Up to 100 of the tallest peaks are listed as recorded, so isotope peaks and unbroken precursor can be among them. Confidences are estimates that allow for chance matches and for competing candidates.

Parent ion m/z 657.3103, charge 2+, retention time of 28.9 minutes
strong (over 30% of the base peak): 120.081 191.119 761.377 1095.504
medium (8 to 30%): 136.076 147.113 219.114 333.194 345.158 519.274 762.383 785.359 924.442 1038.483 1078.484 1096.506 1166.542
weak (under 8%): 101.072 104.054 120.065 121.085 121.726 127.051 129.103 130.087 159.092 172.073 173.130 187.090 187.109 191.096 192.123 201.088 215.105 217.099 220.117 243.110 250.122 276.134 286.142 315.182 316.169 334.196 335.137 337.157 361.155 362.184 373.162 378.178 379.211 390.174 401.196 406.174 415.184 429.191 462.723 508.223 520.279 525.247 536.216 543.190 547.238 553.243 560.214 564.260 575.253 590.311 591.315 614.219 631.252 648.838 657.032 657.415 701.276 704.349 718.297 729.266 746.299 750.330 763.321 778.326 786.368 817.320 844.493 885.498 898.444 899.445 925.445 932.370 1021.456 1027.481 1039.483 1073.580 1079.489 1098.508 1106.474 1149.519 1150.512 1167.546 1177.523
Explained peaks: 120.081 (immonium F) | 191.119 (a2) | 1095.504 (y9) | 761.377 (y6) | 219.114 (b2) | 924.442 (y7) | 333.194 (y2) | 1096.506 (y9 isotope) | 1166.542 (y10) | 519.274 (y3) | 147.113 (y1) | 762.383 (y6 isotope) | 136.076 (immonium Y) | 1078.484 (y9-NH3) | 1038.483 (y8) | 276.134 (b3) | 925.445 (y7 isotope) | 1167.546 (y10 isotope) | 243.110 (internal AGN) | 129.103 (y1-H2O) | 159.092 (immonium W) | 590.311 (y4) | 130.087 (y1-NH3) | 390.174 (b4) | 704.349 (y5) | 172.073 (internal GN) | 192.123 (a2 isotope) | 778.326 (b8-NH3) | 1079.489 (y9-NH3 isotope) | 1149.519 (y10-NH3) | 121.085 (immonium F isotope) | 335.137 (internal GNY) | 462.723 (y7^2+) | 406.174 (internal AGNY) | 525.247 (a5) | 1021.456 (y8-NH3) | 553.243 (b5) | 429.191 (internal GNAW) | 520.279 (y3 isotope) | 334.196 (y2 isotope) | 315.182 (y2-H2O) | 316.169 (y2-NH3) | 362.184 (a4) | 220.117 (b2 isotope) | 1039.483 (y8 isotope) | 591.315 (y4 isotope) | 536.216 (b5-NH3)
Best match: FAGNYGNAWWK
Posterior probability: 0.99
Intensity explained: 78%; Backbone bonds with an ion: 10 of 10; From protein: Hydroxylamine reductase (hcp, A0A8S0W699); Protein positions: 283-293; Taxon: Acididesulfobacillus acetoxydans; Neutral mass: 1312.606 Da; Peptide ends: one end was not made by the enzyme

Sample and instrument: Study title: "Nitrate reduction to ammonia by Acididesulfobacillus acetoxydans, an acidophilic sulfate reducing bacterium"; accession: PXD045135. The sample is from Acididesulfobacillus acetoxydans. Recorded for this sample: strain: DSM 29876; material: cells; medium: anoxic basal medium with glycerol and yeast extract; time: mid-exponential phase; treatment: nitrate as electron acceptor (20 mM nitrate). Proteins were proteolysed with trypsin. Run on Orbitrap Exploris 480, fragmented with HCD.